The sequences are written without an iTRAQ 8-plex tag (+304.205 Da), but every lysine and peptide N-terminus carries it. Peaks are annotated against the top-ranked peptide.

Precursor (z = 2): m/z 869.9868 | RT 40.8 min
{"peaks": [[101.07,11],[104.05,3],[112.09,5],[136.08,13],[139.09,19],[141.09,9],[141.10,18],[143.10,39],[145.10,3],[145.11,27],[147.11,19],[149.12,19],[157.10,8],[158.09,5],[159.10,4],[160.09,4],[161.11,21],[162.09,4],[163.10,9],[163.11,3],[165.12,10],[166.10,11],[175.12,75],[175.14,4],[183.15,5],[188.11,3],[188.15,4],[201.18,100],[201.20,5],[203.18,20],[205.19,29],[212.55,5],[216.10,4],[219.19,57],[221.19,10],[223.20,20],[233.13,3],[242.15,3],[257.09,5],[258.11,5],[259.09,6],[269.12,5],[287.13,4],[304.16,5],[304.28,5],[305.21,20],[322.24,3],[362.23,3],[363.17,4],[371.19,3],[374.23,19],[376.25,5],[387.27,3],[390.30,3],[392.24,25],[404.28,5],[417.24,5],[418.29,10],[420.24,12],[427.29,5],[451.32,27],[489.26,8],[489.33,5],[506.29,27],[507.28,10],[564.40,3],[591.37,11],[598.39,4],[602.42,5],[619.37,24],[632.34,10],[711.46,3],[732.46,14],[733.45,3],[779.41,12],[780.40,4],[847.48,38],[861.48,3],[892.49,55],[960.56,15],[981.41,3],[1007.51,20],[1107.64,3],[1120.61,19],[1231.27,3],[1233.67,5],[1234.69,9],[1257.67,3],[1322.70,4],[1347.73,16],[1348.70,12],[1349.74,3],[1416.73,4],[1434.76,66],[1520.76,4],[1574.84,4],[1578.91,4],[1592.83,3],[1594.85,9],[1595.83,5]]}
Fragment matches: 175.12 is y1 +R; 304.16 is y2 +E; 417.24 is y3 +I; 632.34 is y5 +SQ; 779.41 is y6 +F; 892.49 is y7 +L; 1007.51 is y8 +D; 1120.61 is y9 +L; 1233.67 is y10 +L; 1347.73 is y11 +N; 392.24 is b1 +S; 506.29 is b2 +N; 619.37 is b3 +L; 732.46 is b4 +L; 847.48 is b5 +D; 960.56 is b6 +L; 1107.64 is b7 +F; 1322.70 is b9 +SQ; 158.09 is y1-NH3; 287.13 is y2-NH3; 489.26 is b2-NH3; 591.37 is a3; 861.48 is precursor-NH3 2+; 363.17 is int. FSQ; 371.19 is int. QIE; 101.07 is imm Q; 112.09 is imm R-NH3
Ranked matches:
#1 SNLLDLFSQIER, very strong
Mods: only the fixed ones
Mass error: +1.3 ppm
Matched intensity: 34%
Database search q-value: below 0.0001
Source protein: WD repeat-containing protein 37 (A0A3Q1G453)
Protein positions: 56-67
Species: Acanthochromis polyacanthus
Observed mass: 1737.959 Da
Residues the ladder does not order: S8-Q9

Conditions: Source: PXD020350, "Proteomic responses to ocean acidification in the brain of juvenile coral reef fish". This one is from Acanthochromis polyacanthus. Sample conditions: material: whole brain; time: juvenile, 5 weeks old; extract: protein, tryptic peptides, SCX fractionated; mixed channels: control and elevated CO2 (short-term, long-term, inter-generational) for sensitive and tolerant parental phenotypes. The proteins were cleaved with trypsin. Which instrument? Q Exactive HF.